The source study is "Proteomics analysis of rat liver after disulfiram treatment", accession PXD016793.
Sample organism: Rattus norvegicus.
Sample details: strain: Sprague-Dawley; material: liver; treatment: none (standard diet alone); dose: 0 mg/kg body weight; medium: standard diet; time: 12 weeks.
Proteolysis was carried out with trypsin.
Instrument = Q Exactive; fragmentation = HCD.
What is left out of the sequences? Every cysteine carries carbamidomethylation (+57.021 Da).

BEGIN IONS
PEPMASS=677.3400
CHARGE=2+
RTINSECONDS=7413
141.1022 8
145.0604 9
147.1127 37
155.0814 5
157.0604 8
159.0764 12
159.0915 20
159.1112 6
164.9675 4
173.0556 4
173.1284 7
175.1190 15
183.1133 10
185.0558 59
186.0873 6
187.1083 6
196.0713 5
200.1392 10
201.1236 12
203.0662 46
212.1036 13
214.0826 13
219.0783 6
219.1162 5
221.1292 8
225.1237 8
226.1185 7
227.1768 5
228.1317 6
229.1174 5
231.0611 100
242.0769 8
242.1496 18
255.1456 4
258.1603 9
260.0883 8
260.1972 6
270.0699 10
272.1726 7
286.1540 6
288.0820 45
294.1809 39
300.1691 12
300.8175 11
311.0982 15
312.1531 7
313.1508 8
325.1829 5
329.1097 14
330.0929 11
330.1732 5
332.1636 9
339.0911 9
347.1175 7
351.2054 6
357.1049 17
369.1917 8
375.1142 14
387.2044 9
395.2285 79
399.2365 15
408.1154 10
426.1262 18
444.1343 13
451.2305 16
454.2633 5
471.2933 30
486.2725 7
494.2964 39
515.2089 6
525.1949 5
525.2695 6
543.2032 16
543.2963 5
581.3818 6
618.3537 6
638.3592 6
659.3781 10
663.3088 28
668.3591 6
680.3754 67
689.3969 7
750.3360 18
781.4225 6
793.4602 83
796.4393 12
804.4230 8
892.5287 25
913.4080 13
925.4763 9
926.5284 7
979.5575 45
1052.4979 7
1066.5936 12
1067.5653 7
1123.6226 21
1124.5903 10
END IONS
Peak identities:
147.11	y1+ +K
294.18	y2+ +F
395.23	y3+ +T
494.30	y4+ +V
680.38	y5+ +W
793.46	y6+ +I
892.53	y7+ +V
979.56	y8+ +S
1066.59	y9+ +S
1123.62	y10+ +G
231.06	b2+ +DD
288.08	b3+ +G
375.11	b4+ +S
270.07	b3-H2O+
357.10	b4-H2O+
444.13	b5-H2O+
543.20	b6-H2O+
203.07	a2+
260.09	a3+
347.12	a4+
145.06	int. GS
159.11	int. SV-CO
173.06	int. DG
173.13	int. VT-CO
183.11	int. VT-H2O
187.11	int. SV
201.12	int. VT
258.16	int. WV-CO
286.15	int. WV
300.17	int. IW
369.19	int. WVT-H2O
387.20	int. WVT
399.24	int. VIW
486.27	int. SVIW
159.09	immonium W
Best candidate: DDGSSVIWVTFK (near certain)
Modifications: none; Precursor mass error: +3.1 ppm; Explained intensity: 58%; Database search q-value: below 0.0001; Source protein: Coactosin-like protein (Cotl1, B0BNA5); Precursor neutral mass: 1352.665 Da; Residues the ladder does not order: none